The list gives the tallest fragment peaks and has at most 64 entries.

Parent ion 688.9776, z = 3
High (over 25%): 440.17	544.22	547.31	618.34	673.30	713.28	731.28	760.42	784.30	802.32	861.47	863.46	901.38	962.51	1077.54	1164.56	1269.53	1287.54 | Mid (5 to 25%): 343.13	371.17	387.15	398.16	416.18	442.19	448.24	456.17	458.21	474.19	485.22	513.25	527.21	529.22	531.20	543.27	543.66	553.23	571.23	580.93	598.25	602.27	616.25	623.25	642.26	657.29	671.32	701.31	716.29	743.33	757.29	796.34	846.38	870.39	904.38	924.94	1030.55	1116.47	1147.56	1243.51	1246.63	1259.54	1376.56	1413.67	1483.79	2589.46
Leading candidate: EAASDAADAVSDTTAAAVEATK (prob. 0.90)
Formula: C83H137N23O38; Mass error: -18.6 ppm; Matched intensity: 52%; Bond coverage: 12 of 21; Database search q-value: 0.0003; Observed mass: 2063.911 Da; Order not fixed by the main ion series: E1-A7, E19-K22
What each peak is: [(448.24, "y4"), (547.31, "y5"), (618.34, "y6"), (760.42, "y8"), (861.47, "y9"), (962.51, "y10"), (1077.54, "y11"), (1164.56, "y12"), (616.25, "b7"), (731.28, "b8"), (802.32, "b9"), (901.38, "b10"), (1376.56, "b15"), (1147.56, "y12-NH3"), (1246.63, "y13-NH3"), (456.17, "b5-H2O"), (527.21, "b6-H2O"), (598.25, "b7-H2O"), (713.28, "b8-H2O"), (784.30, "b9-H2O"), (1287.54, "b14-H2O")]

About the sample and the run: Proteins were proteolysed with trypsin. Instrument | timsTOF Pro.